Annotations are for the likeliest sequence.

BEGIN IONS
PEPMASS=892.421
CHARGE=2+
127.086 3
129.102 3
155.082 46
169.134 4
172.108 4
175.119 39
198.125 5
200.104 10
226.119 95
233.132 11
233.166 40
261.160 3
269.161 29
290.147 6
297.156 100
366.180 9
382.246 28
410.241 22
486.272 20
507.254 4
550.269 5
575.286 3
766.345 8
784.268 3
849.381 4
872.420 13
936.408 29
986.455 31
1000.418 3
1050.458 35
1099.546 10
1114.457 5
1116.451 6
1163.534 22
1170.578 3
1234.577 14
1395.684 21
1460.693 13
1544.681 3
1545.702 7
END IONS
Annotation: y1 (175.119); a2 (233.166); b2 (261.160); y2 (290.147); b5 (486.272); y4 (550.269); y6 (766.345); y7-CH4SO (849.381); y8-CH4SO (936.408); y8 (1000.418); y9-CH4SO (1050.458); y9 (1114.457); b12-CH4SO (1170.578); b12 (1234.577)
Sequence: FIPGAALNSM[+15.9949]TDM[+15.9949]LDR
Confidence in the match: confident, 99%
Modified residues: oxidation on M10 and oxidation on M13; Theoretical neutral mass: 1782.8281 Da; Intensity explained: 30%; Cleavages seen: 8 of 15; Protein match: Isoleucine--tRNA ligase, mitochondrial (Iars2, Q8BIJ6); Species: Mus musculus; Residues the ladder does not order: F1-I2, P3-A5, A6-L7, S9-M10, T11-D12, M13-L14

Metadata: Organism(s): Mus musculus. The sample: material: heart mitochondria; extract: digitonin, BN-PAGE gel slices. Protease used: trypsin. The measurements were made on Q Exactive. Peaks come from MaxQuant's processed lists, in which most multiply charged fragments are given as 1+.